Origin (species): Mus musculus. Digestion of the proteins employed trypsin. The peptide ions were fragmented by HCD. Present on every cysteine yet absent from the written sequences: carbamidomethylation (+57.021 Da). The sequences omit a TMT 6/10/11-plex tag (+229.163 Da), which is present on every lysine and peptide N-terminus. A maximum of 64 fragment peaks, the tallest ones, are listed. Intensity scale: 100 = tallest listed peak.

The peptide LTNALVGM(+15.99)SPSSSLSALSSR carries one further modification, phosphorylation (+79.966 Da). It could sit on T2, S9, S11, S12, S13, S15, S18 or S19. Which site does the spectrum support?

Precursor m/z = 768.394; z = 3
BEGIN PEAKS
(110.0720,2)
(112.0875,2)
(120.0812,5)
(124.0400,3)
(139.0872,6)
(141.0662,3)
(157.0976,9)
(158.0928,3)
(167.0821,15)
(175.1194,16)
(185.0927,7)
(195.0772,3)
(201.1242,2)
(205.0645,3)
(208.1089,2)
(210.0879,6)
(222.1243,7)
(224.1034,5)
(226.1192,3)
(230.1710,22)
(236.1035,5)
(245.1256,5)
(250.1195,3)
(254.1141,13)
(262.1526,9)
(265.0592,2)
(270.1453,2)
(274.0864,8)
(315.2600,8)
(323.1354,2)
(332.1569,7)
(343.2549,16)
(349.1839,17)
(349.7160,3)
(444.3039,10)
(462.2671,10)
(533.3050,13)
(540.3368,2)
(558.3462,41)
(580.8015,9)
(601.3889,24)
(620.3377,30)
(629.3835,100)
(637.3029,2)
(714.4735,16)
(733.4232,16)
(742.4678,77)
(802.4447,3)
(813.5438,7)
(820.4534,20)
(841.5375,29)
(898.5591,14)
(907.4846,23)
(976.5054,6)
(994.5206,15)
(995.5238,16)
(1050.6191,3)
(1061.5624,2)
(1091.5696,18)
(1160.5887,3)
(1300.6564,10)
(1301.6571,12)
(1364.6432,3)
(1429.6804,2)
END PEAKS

It is on S9, making the peptide LTNALVGM(+15.99)S(+79.97)PSSSLSALSSR. S9 fits y10+ at 994.5206 and y11+ at 1091.5696; the alternative, S11, fails to. A modification at S9 accounts for y9+ at 907.4846, y10+ at 994.5206 and y11+ at 1091.5696, whereas one at S12 does not. Supporting ion data: y8+ at 820.4534, y9+ at 907.4846 and y11+ at 1091.5696. Fit: S9, not S13.

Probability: 99%
Identified fragments:
  112.0875 imm. R-NH3
  157.0976 int(VG)
  158.0928 y1-NH3+
  167.0821 int(PS-H2O)
  175.1194 y1+
  185.0927 int(PS)
  201.1242 int(SL)
  205.0645 int(GM(+15.99))
  230.1710 tag ion
  245.1256 y2-NH3+
  262.1526 y2+
  265.0592 int(S(+79.97)P)
  315.2600 a1+
  332.1569 y3-NH3+
  343.2549 b1+
  349.1839 y3+
  444.3039 b2+
  462.2671 y4+
  533.3050 y5+
  540.3368 b3-H2O+
  558.3462 b3+
  580.8015 y12-H3PO4++
  601.3889 a4+
  620.3377 y6+
  629.3835 b4+
  714.4735 a5+
  733.4232 y7+
  742.4678 b5+
  802.4447 y8-H2O+
  813.5438 a6+
  820.4534 y8+
  841.5375 b6+
  898.5591 b7+
  907.4846 y9+
  976.5054 y10-H2O+
  994.5206 y10+
  995.5238 y10+ 13C
  1091.5696 y11+
  1160.5887 y12-H3PO4+
  1364.6432 y14-H3PO4+